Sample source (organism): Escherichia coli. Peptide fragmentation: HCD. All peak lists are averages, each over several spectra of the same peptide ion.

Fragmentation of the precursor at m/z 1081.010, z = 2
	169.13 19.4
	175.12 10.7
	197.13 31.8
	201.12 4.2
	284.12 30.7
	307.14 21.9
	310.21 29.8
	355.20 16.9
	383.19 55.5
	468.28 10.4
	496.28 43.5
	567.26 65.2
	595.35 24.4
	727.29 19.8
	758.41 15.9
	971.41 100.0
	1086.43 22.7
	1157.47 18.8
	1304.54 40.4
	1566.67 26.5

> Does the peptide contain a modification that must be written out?
Yes, the peptide bears carbamidomethylation on C14 and carbamidomethylation on C17.

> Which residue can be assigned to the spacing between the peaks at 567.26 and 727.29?
A gap of 160.03 fits cysteine (C) with carbamidomethylation, residue mass 160.03.

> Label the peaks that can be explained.
307.14 -> y2+, 567.26 -> y4+, 727.29 -> y5+, 971.41 -> y7+, 1086.43 -> y8+, 1157.47 -> y9+, 1304.54 -> y10+, 1566.67 -> y12+, 284.12 -> b3+, 383.19 -> b4+, 496.28 -> b5+, 595.35 -> b6+, 758.41 -> b7+, 355.20 -> a4+, 468.28 -> a5+, 169.13 -> int. PV-CO, 197.13 -> int. PV, 310.21 -> int. PVI

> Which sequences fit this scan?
{"DAPVIVYVFADPFC(cam)PYC(cam)K": "99%"}